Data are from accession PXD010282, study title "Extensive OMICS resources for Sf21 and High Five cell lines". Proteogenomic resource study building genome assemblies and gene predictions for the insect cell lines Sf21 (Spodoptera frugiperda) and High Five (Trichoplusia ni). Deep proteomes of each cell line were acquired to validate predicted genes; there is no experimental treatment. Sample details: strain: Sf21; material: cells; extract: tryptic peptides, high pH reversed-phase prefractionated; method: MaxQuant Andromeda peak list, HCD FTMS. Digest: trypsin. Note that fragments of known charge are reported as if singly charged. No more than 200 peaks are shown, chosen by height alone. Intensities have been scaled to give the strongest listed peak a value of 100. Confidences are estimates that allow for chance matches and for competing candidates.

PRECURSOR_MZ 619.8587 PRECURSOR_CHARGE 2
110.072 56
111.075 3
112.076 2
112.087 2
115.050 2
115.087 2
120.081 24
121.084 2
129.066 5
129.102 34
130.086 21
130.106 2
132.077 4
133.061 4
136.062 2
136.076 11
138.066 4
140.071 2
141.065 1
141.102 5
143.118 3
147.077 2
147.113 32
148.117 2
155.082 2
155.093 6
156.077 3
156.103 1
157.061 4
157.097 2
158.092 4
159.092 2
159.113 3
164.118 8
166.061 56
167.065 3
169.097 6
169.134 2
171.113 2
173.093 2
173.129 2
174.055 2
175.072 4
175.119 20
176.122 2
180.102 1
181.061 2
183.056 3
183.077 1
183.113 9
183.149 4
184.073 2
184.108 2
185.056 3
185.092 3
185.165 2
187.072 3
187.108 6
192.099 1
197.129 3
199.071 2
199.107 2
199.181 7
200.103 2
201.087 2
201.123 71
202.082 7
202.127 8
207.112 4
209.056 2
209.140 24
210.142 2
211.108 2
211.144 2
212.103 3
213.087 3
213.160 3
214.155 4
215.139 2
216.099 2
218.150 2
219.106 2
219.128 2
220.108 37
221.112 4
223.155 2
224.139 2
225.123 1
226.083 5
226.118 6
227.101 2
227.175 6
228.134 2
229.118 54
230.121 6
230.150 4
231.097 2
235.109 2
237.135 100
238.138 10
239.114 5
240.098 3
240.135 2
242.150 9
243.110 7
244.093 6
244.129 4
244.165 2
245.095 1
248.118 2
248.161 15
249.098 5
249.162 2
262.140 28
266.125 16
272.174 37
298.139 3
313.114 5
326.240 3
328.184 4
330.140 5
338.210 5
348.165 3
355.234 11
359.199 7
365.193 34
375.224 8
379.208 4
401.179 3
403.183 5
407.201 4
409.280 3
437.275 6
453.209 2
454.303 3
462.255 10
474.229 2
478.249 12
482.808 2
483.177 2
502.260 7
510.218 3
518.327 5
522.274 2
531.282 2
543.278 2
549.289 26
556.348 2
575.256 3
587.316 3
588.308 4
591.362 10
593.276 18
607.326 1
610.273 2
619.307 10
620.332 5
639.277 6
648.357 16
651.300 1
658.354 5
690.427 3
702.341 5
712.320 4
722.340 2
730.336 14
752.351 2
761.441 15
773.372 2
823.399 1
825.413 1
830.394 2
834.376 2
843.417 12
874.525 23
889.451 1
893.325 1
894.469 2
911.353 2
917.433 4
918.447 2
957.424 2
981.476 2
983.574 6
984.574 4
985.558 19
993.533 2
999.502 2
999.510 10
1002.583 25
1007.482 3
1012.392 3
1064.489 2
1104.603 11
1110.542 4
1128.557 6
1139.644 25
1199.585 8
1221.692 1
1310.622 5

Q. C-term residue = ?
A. Lysine, written K.

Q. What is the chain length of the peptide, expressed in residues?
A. A total of 11 residues.

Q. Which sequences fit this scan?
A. VHQLLVSSLDK
Confidence in the match: secure

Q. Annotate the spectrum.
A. b2+ at 237.135, imm H at 110.072, y1-H2O+ at 129.102, b3+ at 365.193, y1+ at 147.113, y2+ at 262.140, y5+ at 549.289, y9+ at 1002.583, y10+ at 1139.644, a2+ at 209.140, y8+ at 874.525, y1-NH3+ at 130.086, y9-NH3+ at 985.558, y6+ at 648.357, y7+ at 761.441, internal-QLL at 355.234, b5+ at 591.362, y4+ at 462.255, b2+ iso1 at 238.138, y3+ at 375.224, internal-SSLD at 403.183, y2-H2O+ at 244.129, internal-HQL at 379.208, b3-NH3+ at 348.165, internal-QLLV at 454.303, b6+ at 690.427, imm H iso1 at 111.075, a2+ iso1 at 210.142, y1-H2O+ iso1 at 130.106, y5-H2O+ at 531.282, y1+ iso1 at 148.117